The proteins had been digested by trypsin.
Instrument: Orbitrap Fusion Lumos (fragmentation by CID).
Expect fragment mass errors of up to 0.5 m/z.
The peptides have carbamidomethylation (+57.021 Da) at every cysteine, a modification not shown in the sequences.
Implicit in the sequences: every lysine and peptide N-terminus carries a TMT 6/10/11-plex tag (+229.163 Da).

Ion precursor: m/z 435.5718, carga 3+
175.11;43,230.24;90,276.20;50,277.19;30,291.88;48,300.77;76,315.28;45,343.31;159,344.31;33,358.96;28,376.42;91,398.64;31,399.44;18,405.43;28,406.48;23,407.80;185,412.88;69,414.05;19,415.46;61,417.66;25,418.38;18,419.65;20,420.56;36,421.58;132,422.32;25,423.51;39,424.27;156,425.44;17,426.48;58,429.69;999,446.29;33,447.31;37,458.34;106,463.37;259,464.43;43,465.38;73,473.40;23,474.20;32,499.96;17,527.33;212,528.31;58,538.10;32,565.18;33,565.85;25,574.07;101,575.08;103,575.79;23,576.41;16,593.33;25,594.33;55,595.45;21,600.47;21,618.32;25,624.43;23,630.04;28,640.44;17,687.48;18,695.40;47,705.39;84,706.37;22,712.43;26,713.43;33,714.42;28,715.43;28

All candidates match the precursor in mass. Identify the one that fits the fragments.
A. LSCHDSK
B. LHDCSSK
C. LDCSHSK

Candidate C: LDCSHSK. Counting the matched b and y ions gives 6 for A, 7 for B and 12 for C.

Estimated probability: 0.99
Explained peaks: 315.28 = a(1), 343.31 = b(1), 376.42 = y(1), 421.58 = b(5) 2+, 424.27 = y(5) 2+, 429.69 = precursor-H2O 3+, 446.29 = y(2)-NH3, 458.34 = b(2), 463.37 = y(2), 464.43 = y(2) isotope, 618.32 = b(3), 687.48 = y(4), 705.39 = b(4), 706.37 = b(4) isotope